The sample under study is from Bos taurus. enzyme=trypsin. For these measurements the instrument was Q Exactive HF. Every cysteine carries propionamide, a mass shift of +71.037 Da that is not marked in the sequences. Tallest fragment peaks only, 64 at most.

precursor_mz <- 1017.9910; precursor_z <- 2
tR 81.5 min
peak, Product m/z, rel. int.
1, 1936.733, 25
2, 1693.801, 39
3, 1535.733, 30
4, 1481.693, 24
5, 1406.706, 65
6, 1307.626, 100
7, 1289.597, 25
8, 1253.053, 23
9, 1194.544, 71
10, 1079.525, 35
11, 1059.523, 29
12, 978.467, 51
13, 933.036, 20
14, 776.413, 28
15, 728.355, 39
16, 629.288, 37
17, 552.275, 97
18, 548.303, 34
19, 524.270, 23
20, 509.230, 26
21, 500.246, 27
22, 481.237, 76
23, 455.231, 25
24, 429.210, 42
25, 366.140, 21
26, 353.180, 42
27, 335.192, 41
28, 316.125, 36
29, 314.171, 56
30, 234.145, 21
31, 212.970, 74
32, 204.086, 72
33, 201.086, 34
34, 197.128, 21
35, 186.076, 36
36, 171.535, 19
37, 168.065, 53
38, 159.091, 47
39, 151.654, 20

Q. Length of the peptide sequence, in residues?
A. It contains 18 residues.

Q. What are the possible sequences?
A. AELWEVLDTSDLDNVTSK (confidence 90%)

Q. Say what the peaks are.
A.
159.091	imm(W)
201.086	b2
234.145	y2
314.171	b3
316.125	WE internal
335.192	y3
429.210	ELW internal
500.246	b4
548.303	y5
629.288	b5
728.355	b6
776.413	y7
978.467	y9
1079.525	y10
1194.544	y11
1289.597	y12-H2O
1307.626	y12
1406.706	y13
1535.733	y14